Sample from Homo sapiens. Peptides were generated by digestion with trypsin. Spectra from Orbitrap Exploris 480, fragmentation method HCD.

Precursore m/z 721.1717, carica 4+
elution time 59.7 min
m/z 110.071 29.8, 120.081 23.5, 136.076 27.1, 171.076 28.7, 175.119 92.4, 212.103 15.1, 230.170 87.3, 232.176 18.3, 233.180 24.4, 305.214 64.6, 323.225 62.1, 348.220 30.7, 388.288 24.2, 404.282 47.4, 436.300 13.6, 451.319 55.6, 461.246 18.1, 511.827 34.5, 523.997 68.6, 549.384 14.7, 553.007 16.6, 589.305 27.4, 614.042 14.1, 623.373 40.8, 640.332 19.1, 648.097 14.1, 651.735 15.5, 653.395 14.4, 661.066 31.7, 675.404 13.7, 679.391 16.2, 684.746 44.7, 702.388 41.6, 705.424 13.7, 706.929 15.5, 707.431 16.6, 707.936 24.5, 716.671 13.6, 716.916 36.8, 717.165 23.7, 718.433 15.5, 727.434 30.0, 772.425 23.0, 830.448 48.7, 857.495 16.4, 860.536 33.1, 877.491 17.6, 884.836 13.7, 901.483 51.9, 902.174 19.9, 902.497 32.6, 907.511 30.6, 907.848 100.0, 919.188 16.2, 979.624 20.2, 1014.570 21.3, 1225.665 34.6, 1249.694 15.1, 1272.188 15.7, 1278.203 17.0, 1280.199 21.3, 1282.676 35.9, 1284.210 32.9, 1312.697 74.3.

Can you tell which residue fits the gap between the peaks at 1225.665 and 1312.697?
The gap comes to 87.032. The residue that fits is serine (S), residue mass 87.032.

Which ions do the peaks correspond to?
175.119 y1 +R, 461.246 y4 +QAS, 589.305 y5 +Q, 702.388 y6 +L, 830.448 y7 +Q, 901.483 y8 +A, 1014.570 y9 +L, 1225.665 y11 +PN, 1312.697 y12 +S, 404.282 b1 +(tmtpro)-V, 511.827 b4 2+ +K(tmtpro)AD, 523.997 b6 3+ +K(tmtpro)D, 553.007 b7 3+ +S, 623.373 b9 3+ +PN, 661.066 b10 3+ +L, 684.746 b11 3+ +A, 727.434 b12 3+ +Q, 716.671 parent-H2O 4+, 716.916 parent-NH3 4+, 305.214 intact tag, 717.165 parent-NH3 4+ iso1

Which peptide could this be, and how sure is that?
(tmtpro)-VK(tmtpro)ADK(tmtpro)DSPNLAQLQQASR [99%]

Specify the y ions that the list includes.
y1, y4, y5, y6, y7, y8, y9, y11 and y12.

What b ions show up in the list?
b1, b4, b6, b7, b9, b10, b11 and b12.

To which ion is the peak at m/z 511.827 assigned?
m/z 511.827 represents b4 2+, namely the first 4 residues (VKAD), charge 2+.

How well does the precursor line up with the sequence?
The calculated m/z comes out at 721.1723, for an error of -0.9 ppm.